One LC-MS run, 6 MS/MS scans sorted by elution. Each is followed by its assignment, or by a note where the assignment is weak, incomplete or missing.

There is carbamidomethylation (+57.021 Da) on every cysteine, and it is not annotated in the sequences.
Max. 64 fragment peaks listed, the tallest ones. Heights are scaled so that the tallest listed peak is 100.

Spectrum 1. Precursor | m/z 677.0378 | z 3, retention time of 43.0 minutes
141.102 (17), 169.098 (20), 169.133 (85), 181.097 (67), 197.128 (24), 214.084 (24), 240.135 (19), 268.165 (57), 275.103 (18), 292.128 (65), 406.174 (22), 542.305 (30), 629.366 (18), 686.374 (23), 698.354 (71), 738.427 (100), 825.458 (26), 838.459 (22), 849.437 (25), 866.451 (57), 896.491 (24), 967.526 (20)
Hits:
- RAAADAAAPAPVAASPVPAAAGR	fairly high, 90%
Precursor neutral mass: 2028.092 Da
Peak annotations: 141.102 AP-CO internal | 169.098 AP internal | 169.133 PV-CO internal | 197.128 PV internal | 240.135 AAP internal | 268.165 APV internal | 542.305 y(6) | 698.354 b(8) | 738.427 y(8) | 825.458 y(9) | 838.459 a(10) | 849.437 b(10)-NH3 | 866.451 b(10) | 896.491 y(10) | 967.526 y(11)

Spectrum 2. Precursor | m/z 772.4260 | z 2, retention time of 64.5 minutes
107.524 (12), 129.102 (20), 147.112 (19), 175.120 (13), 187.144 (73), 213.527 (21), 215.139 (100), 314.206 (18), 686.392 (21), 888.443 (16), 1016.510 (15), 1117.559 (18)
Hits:
- TIVLTGASDGIGAAAAR	fairly high, 90%
Precursor neutral mass: 1542.837 Da
Peak annotations: 175.120 y(1) | 187.144 a(2) | 215.139 b(2) | 314.206 b(3) | 686.392 y(8) | 888.443 y(10) | 1016.510 y(12) | 1117.559 y(13)

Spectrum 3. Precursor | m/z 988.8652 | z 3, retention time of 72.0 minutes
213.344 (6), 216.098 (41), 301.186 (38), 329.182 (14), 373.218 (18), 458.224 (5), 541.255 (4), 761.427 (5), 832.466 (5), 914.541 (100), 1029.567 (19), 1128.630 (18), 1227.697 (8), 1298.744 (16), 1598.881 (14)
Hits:
- TGGIETFEAPIHISNVAVVDPSTKKPTR	fairly high, 90%
Precursor neutral mass: 2963.574 Da
Peak annotations: 216.098 b(3) | 301.186 a(4) | 329.182 b(4) | 373.218 y(3) | 458.224 b(5) | 541.255 b(6)-H2O | 914.541 y(8) | 1029.567 y(9) | 1128.630 y(10) | 1227.697 y(11) | 1298.744 y(12) | 1598.881 y(15)

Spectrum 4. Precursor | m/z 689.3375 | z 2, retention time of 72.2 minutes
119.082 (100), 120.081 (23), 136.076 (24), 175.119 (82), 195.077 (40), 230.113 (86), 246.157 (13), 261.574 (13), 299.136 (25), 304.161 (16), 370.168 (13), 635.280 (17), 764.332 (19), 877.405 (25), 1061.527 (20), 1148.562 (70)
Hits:
- TQSALLEAMEER	high, 99%
Precursor neutral mass: 1376.660 Da
Peak annotations: 175.119 y(1) | 230.113 b(2) | 299.136 b(3)-H2O | 304.161 y(2) | 370.168 b(4)-H2O | 635.280 y(5) | 764.332 y(6) | 877.405 y(7) | 1061.527 y(9) | 1148.562 y(10)

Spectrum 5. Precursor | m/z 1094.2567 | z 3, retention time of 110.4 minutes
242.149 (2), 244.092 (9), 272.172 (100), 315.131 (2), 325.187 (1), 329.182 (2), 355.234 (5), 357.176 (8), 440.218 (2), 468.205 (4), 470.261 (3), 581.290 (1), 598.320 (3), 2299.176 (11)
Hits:
- LLQDAGLPAGVVNVFTTSTSGAVSEPIIRDPR	low, 60%
Precursor neutral mass: 3279.748 Da
Peak annotations: 242.149 LQ internal | 244.092 QD internal | 272.172 y(2) | 315.131 QDA internal | 325.187 PAGV internal | 355.234 b(3) | 357.176 LQD internal | 470.261 b(4) | 581.290 b(6)-NH3 | 598.320 b(6)

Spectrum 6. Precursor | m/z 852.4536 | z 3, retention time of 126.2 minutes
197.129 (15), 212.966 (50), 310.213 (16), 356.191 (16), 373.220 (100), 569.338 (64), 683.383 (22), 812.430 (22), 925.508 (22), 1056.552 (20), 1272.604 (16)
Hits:
- MAKPVIVATQMLESMIENPVPTR	fairly high, 90%
Precursor neutral mass: 2554.339 Da
Peak annotations: 197.129 PV internal | 310.213 PVI internal | 356.191 y(3)-NH3 | 373.220 y(3) | 569.338 y(5) | 683.383 y(6) | 812.430 y(7) | 925.508 y(8) | 1056.552 y(9) | 1272.604 y(11)

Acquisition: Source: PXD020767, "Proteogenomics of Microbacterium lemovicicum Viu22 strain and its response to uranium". Sample source (organism): Microbacterium sp. LEw-1055. Sample conditions: strain: Viu22. Enzymatic digestion was performed using trypsin. Instrument for these spectra: Q Exactive HF.